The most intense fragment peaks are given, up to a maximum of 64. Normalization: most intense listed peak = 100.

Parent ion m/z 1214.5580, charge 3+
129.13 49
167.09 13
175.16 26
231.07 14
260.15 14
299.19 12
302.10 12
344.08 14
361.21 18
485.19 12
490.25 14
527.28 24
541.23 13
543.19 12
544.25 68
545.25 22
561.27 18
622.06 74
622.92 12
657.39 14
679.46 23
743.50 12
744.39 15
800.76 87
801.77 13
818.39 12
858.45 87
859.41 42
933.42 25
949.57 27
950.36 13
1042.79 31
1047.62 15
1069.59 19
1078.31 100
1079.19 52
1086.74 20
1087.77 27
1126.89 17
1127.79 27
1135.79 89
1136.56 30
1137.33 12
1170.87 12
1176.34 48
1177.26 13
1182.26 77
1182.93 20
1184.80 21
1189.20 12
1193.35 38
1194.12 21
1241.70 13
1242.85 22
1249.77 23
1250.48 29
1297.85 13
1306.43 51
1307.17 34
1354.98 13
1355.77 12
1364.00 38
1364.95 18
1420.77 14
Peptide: KMTEAGSLDLIDDAGENS[Phospho]DLEDRIDNSLPGSQR [confident]
Formula: C144H238N43O63PS | Bond coverage: 16 of 32 | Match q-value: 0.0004 | From protein: Periodic tryptophan protein 2 (PWP2, P25635) | Location: 634-666 | Observed mass: 3640.652 Da | Stretches of unproven order: K1-M2, G6-L8, L10-D12, A14-E21, I24-D25, P29-Q32
Fragment assignments:
1078.31  b20++ or y20-H3PO4++
1135.79  y21-H3PO4++
858.45  y8
1182.26  precursor-H3PO4+++
544.25  y5
1306.43  y24-H3PO4++
859.41  y8 isotope
1193.35  y22-H3PO4++
1364.00  y25-H3PO4++
1042.79  y19-H3PO4++
949.57  y17-H3PO4++
175.16  y1
933.42  b9
527.28  y5-NH3
1249.77  y23-H3PO4++
679.46  y12++
1242.85  y11
545.25  y5 isotope
1184.80  y21++
1086.74  y10
1069.59  b20-H2O++ or y10-NH3
361.21  b3
561.27  b5
1126.89  y20++
744.39  y7
657.39  y6
490.25  b4
260.15  b2
1354.98  y24++
543.19  b5-H2O
818.39  b8

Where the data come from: Taxon: Saccharomyces cerevisiae. The study examines how the TORC1 regulators Ait1, Gcn2 and SEAC/GATOR tune TORC1 signalling in budding yeast as cells shift from glutamine to proline medium and then to complete nitrogen starvation. Phosphoproteomics, with total protein measured from the enrichment flow-through, is compared across mutant strains and nitrogen conditions. The digestion used trypsin. For these measurements the instrument was Orbitrap Fusion Lumos. Fragments were measured at unit resolution, so match them within 0.5 m/z.